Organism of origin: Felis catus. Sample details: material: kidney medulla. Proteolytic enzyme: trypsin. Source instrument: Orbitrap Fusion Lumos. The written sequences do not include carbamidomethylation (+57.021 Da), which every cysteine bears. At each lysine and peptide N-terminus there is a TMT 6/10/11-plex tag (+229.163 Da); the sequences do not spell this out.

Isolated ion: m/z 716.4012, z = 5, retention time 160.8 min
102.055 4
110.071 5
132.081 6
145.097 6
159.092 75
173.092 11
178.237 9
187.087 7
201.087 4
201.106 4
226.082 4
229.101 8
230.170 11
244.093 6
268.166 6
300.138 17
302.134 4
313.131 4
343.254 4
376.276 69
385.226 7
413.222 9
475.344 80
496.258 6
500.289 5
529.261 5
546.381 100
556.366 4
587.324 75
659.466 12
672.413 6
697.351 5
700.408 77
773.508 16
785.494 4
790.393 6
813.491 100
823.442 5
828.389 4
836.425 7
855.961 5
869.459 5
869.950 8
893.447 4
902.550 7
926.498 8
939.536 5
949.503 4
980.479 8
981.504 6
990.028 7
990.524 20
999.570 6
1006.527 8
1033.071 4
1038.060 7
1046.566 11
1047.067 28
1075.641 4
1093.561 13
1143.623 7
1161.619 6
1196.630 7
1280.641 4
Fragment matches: [(102.055, "imm. E"), (110.071, "imm. H"), (145.097, "int. TA-CO"), (159.092, "imm. W"), (173.092, "int. TA"), (201.087, "int. AE"), (201.106, "int. PM-CO"), (229.101, "int. PM"), (230.170, "intact tag"), (244.093, "int. DQ"), (300.138, "int. PMA"), (302.134, "int. TAE"), (343.254, "b1+"), (376.276, "y1+"), (413.222, "int. LPMA"), (475.344, "y2+"), (500.289, "int. ILWS"), (546.381, "y3+"), (587.324, "b3+"), (659.466, "y4+"), (672.413, "a4+"), (700.408, "b4+"), (773.508, "y5+"), (785.494, "a5+"), (813.491, "b5+"), (869.459, "b13++"), (902.550, "y6+"), (981.504, "b15-NH3++"), (990.028, "b15++"), (999.570, "b6+"), (1038.060, "b16-NH3++"), (1046.566, "b16++"), (1143.623, "b8+")]
Top candidate: LEDILWSGLTDQHIQLPMAITAENLAVK - high
Modifications: only the fixed ones
Elemental formula: C156[13C]8H267N37[15N]2O47S
Calculated mass: 3576.9631 Da
Mass error: +1.8 ppm
Explained intensity: 78%
Cleavages seen: 15 of 27
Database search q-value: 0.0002
Protein match: Acetyl-CoA acyltransferase 2 (ACAA2, A0ABI7Y556)
Protein positions: 144-171
Species: Felis catus
Neutral mass: 3576.970 Da
Order taken from the database: E2-D3, S7-G8, L9-H13, I14-Q15, P17-A22